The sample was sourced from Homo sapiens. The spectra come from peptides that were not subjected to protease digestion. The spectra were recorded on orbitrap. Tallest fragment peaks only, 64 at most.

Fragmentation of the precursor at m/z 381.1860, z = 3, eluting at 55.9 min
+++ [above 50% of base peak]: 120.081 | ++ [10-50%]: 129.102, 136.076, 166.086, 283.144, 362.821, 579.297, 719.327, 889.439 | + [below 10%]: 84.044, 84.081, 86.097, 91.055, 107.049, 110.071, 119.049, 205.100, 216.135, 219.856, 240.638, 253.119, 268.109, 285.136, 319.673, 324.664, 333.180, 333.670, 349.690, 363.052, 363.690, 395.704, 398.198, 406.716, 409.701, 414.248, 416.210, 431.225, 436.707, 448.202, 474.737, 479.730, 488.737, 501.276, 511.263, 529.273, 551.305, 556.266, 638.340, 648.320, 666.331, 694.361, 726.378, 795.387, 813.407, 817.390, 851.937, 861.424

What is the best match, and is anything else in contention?
YFHDRVASF
Estimated probability: 99%

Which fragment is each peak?
120.081 = imm F | 136.076 = imm Y | 719.327 = b5 | 166.086 = y1 | 889.439 = b7 | 283.144 = a2 | 110.071 = imm H | 813.407 = y7-H2O | 488.737 = b8^2 | 409.701 = b6^2 | 479.730 = b8-H2O^2 | 448.202 = b3 | 253.119 = y2 | 285.136 = FH internal | 694.361 = y6 | 416.210 = y7^2 | 414.248 = RVAS internal | 436.707 = b7-NH3^2 | 556.266 = FHDR internal

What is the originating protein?
GATOR2 complex protein MIOS (MIOS, Q9NXC5), residues 235 to 243.